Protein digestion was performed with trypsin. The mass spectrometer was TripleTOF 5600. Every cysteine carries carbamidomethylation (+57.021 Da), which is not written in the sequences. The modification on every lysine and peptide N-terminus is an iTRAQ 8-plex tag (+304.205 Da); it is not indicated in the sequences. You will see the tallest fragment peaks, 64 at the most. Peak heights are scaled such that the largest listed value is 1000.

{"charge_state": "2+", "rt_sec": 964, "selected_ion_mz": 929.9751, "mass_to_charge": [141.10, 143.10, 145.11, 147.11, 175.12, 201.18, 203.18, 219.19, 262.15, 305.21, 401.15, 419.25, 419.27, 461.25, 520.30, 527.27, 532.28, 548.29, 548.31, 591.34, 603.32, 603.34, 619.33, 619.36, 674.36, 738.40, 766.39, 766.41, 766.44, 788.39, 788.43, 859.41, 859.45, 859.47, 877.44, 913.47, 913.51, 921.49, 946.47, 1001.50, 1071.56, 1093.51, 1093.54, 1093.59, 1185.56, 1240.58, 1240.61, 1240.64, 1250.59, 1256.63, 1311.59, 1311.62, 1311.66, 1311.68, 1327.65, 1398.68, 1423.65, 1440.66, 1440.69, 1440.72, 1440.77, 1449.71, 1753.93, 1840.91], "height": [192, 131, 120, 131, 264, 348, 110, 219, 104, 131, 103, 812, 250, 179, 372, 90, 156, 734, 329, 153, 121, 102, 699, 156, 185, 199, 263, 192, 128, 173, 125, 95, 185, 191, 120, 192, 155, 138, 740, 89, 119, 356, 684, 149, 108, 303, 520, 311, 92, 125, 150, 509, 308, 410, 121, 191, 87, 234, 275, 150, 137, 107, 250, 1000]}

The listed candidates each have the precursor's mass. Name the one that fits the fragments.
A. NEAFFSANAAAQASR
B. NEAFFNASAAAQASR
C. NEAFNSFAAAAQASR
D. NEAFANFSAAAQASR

The answer is A, NEAFFSANAAAQASR. Matched fragment ions of the b and y series: 22 for A, 19 for B, 17 for C and 17 for D.

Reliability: secure
Annotation:
175.12 → y1
262.15 → y2
305.21 → intact tag
461.25 → y4
520.30 → a2
532.28 → y5
548.29 → b2
591.34 → a3
603.32 → y6
619.33 → b3
674.36 → y7
738.40 → a4
766.41 → b4
788.39 → y8
859.45 → y9
913.47 → b5
946.47 → y10
1071.56 → b7
1093.54 → y11
1185.56 → b8
1240.61 → y12
1256.63 → b9
1311.66 → y13
1327.65 → b10
1398.68 → b11
1423.65 → y14-NH3
1440.69 → y14